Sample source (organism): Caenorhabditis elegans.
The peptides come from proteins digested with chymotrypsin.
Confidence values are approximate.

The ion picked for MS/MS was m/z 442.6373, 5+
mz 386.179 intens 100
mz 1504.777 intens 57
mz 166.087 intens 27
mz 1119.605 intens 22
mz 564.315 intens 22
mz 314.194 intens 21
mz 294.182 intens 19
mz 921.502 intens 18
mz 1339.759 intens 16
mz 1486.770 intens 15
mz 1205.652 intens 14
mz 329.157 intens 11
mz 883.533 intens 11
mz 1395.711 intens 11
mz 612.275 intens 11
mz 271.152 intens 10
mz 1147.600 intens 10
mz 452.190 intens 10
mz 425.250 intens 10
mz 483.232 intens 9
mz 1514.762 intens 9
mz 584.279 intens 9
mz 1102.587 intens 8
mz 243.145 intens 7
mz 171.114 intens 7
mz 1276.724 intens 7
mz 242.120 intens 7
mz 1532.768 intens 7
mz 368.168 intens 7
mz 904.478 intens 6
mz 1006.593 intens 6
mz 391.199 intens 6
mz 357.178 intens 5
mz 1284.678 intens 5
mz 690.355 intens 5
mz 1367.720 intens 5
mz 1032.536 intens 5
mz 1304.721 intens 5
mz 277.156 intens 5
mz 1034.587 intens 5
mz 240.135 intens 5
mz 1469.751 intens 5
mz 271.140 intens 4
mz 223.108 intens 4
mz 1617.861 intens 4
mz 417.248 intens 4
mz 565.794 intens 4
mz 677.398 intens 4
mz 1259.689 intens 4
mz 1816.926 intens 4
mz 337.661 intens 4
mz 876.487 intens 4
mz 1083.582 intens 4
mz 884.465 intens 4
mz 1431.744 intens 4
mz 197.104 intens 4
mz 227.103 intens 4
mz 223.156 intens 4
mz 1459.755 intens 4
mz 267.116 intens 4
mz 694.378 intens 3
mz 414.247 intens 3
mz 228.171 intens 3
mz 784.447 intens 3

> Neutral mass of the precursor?
2208.150 Da [(m/z − 1.00728) × 5].

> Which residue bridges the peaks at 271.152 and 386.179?
Gap 115.027: aspartate (D), residue mass 115.027.

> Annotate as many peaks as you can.
- 166.087: y1
- 294.182: y2
- 564.315: y6
- 677.398: y7
- 271.152: b3
- 386.179: b4
- 483.232: b5
- 242.120: b5²⁺
- 612.275: b6
- 1395.711: b13
- 1532.768: b14
- 1816.926: b18
- 277.156: y2-NH3
- 368.168: b4-H2O
- 1514.762: b14-H2O
- 584.279: a6
- 1367.720: a13
- 1504.777: a14
- 271.140: int(GGGV)
- 329.157: int(GRD)

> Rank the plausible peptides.
1) GGRDPETGRKVNQHIGGGVKF (99%)

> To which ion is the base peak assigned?
The ion at m/z 386.179 is b4, corresponding to the first 4 residues (GGRD), charge 1+.